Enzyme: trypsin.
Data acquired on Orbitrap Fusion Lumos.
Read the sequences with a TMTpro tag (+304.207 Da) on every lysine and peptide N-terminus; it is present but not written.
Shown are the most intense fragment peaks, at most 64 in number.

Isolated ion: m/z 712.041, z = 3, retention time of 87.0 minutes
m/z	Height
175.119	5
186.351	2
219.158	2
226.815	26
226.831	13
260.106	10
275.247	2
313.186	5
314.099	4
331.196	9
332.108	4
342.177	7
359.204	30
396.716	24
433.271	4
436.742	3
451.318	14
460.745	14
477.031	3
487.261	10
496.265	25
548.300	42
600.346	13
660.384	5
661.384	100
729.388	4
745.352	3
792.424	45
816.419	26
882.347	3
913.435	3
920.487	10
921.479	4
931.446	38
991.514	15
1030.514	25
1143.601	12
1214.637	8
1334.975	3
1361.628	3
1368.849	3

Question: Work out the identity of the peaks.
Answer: 175.12 (y1 +R), 359.20 (y3 +PS), 487.26 (y4 +Q), 600.35 (y5 +L), 729.39 (y6 +E), 816.42 (y7 +S), 931.45 (y8 +D), 1030.51 (y9 +V), 1143.60 (y10 +L), 1214.64 (y11 +A), 433.27 (b2 +GA), 548.30 (b3 +D), 661.38 (b4 +L), 792.42 (b5 +M), 920.49 (b6 +Q), 991.51 (b7 +A), 342.18 (y3-NH3), 913.44 (y8-H2O), 260.11 (int MQ), 313.19 (int QAL), 314.10 (int DSE-H2O), 332.11 (int DSE)

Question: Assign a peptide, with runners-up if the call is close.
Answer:
* GADLMQALVDSELQPSR [99%]

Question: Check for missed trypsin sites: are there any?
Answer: Missed cleavages: none.

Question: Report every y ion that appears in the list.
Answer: y1, y3, y4, y5, y6, y7, y8, y9, y10 and y11.